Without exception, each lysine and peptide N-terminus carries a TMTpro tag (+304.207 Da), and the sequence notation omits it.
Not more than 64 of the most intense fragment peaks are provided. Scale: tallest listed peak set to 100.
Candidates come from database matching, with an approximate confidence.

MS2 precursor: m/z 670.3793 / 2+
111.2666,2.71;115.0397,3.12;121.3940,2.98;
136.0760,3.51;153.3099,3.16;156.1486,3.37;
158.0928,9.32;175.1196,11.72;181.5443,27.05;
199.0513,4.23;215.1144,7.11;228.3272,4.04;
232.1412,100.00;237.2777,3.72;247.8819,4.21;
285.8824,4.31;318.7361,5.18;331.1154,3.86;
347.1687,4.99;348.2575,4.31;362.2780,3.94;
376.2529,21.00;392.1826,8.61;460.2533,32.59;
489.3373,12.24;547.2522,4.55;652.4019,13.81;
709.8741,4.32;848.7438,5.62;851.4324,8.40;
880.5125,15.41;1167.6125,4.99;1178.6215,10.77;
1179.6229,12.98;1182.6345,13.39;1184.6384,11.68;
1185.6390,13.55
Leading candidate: AIYLDIDGR 0.99
Modifications: only the fixed ones; Calculated monoisotopic mass: 1338.7468 Da; Matched intensity: 62%; Order taken from the database: L4-D5
What each peak is: 136.0760 -> Imm-Y | 158.0928 -> y1-NH3+ | 175.1196 -> y1+ | 215.1144 -> y2-NH3+ | 232.1412 -> y2+ | 347.1687 -> y3+ | 348.2575 -> a1+ | 376.2529 -> b1+ | 392.1826 -> int. YLD | 460.2533 -> y4+ | 489.3373 -> b2+ | 652.4019 -> b3+ | 851.4324 -> y7+ | 880.5125 -> b5+

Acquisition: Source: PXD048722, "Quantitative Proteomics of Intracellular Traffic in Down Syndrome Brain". Sample source (organism): Mus musculus. Sample details: strain: Ts65Dn x B6C3F1 offspring; material: cerebral cortex synaptic fraction; extract: Triton-insoluble synaptic fraction. The enzyme used for digestion was trypsin. The experiment used Orbitrap Fusion as its mass spectrometer.